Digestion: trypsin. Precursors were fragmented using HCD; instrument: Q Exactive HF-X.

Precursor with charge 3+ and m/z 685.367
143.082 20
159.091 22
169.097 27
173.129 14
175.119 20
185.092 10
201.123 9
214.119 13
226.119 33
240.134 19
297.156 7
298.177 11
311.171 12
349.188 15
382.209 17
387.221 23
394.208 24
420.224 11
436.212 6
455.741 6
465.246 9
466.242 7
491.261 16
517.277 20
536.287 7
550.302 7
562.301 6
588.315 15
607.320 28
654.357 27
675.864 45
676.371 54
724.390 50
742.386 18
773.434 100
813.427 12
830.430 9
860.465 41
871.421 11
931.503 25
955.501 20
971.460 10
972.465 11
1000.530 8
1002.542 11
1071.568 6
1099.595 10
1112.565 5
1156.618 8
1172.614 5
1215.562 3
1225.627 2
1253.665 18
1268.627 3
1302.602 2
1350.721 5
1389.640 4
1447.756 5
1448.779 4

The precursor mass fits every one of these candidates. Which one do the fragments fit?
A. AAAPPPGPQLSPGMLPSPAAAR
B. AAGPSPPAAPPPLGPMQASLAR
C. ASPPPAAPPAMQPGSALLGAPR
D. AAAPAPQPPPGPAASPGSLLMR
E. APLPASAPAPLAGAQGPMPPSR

Choose D, AAAPAPQPPPGPAASPGSLLMR. Matches (b and y ions) = 5 for A, 3 for B, 1 for C, 19 for D and 2 for E.

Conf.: 99%
Peak annotations: 175.119: y1, 773.434: y7, 387.221: y7++, 860.465: y8, 931.503: y9, 1002.542: y10, 1099.595: y11, 550.302: y11++, 1156.618: y12, 1253.665: y13, 1350.721: y14, 675.864: y14++, 724.390: y15++, 143.082: b2, 214.119: b3, 311.171: b4, 382.209: b5, 607.320: b7, 955.501: b11, 169.097: AP internal, 173.129: SL-CO internal, 185.092: SP internal, 201.123: SL internal, 226.119: PQ internal, 240.134: AAP internal, 297.156: APQ internal, 349.188: PPPG internal, 394.208: PAPQ internal, 420.224: PQPP internal, 491.261: PAPQP internal, 517.277: PQPPP internal, 588.315: PAPQPP internal, 676.371: y14++ 13C